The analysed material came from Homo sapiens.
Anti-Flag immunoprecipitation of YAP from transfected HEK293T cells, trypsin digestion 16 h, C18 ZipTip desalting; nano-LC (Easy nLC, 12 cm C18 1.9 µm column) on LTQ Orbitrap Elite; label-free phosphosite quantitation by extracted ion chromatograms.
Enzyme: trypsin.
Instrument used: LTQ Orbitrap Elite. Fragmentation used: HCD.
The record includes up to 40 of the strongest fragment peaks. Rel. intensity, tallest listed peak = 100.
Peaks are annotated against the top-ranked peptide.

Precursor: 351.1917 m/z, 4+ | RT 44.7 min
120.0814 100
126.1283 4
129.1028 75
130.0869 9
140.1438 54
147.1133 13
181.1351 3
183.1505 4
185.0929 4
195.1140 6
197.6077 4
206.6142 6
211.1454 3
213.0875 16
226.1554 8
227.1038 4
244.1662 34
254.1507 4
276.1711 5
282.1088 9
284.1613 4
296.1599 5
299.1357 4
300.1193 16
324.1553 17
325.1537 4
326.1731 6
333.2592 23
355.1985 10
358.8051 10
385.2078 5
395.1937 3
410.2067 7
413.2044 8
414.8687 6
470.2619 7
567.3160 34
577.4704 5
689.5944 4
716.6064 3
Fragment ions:
m/z 120.0814: imm F
m/z 129.1028: y1-18
m/z 130.0869: y1-17
m/z 147.1133: y1
m/z 183.1505: a2
m/z 185.0929: internal PD-28
m/z 195.1140: internal PP
m/z 211.1454: b2
m/z 213.0875: internal PD
m/z 226.1554: y2-18
m/z 227.1038: internal PE
m/z 244.1662: y2
m/z 276.1711: internal FK
m/z 282.1088: internal PDS-18
m/z 284.1613: y5^2+
m/z 300.1193: internal PDS
m/z 324.1553: internal PPE
m/z 326.1731: b3
m/z 355.1985: y3-18
m/z 385.2078: a4
m/z 395.1937: b4-18
m/z 413.2044: b4
m/z 470.2619: y4
m/z 567.3160: y5
Putative peptide: LPDSFFKPPEPK
Est. probability: 0.99
Precursor mass error: +2.6 ppm
Intensity explained: 73%
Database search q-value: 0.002
Source protein: Transcriptional coactivator YAP1 (YAP1, P46937)
Location: 91-102
Protein's organism: Homo sapiens
Order taken from the database: L1-P2, F5-K7, P9-E10